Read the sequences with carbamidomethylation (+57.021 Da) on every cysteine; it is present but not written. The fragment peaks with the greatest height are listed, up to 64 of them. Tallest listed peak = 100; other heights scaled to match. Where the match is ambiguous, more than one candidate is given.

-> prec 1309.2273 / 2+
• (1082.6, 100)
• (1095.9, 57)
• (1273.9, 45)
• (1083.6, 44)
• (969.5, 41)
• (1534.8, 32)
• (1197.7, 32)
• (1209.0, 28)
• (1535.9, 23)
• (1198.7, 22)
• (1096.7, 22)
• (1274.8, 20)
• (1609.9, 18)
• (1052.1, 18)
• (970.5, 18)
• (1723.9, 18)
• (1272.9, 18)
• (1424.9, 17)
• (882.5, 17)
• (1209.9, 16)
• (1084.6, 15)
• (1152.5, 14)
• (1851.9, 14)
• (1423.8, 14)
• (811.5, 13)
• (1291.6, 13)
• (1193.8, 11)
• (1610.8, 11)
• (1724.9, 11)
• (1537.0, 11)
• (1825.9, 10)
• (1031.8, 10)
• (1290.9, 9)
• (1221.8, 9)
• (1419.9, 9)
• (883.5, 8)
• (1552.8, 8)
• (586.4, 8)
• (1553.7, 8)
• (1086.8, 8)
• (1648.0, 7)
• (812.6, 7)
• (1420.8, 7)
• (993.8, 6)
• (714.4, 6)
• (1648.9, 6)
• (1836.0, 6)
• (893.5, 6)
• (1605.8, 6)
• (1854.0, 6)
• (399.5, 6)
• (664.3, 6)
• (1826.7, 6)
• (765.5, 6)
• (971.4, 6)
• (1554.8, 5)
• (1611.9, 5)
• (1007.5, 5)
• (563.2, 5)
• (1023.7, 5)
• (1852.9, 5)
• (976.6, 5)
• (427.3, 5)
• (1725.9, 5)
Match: AELIKPIQNGEIIDISAFTQFLR via the M+1 peak, probability 0.99
Chemical formula: C120H194N30O35; Intensity explained: 68%; Observed mass: 2616.440 Da (M+1 peak)
Identified fragments: b4 (427.3); y4 (563.2); y5 (664.3); b7 (765.5); y6 (811.5); y6 13C (812.6); y7 (882.5); y7 13C (883.5); b8 (893.5); y8 (969.5); y8 13C (970.5); b9 (1007.5); y18^2 (1031.8); y9 (1082.6); y9 13C (1083.6); y19^2 (1095.9); y20^2 (1152.5); b11 (1193.8); y10 (1197.7); y10 13C (1198.7); y21^2 (1209.0); b22^2 (1221.8); b13 (1419.9); b13 13C (1420.8); y12 (1423.8); b14 (1534.8); b14 13C (1535.9); y13 (1552.8); y13 13C (1553.7); y14 (1609.9); y14 13C (1610.8); b15 (1648.0); b15 13C (1648.9); y15 (1723.9); y15 13C (1724.9); y16 (1851.9); y16 13C (1852.9)

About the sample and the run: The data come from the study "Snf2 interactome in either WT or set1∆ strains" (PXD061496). Sample source (organism): Saccharomyces cerevisiae. Experimental condition: material: Snf2-GFP affinity purification; extract: GFP nanobody pull-down, in-gel trypsin digest. enzyme=trypsin. Instrument | Orbitrap Fusion. Fragment tolerance: 0.5 m/z.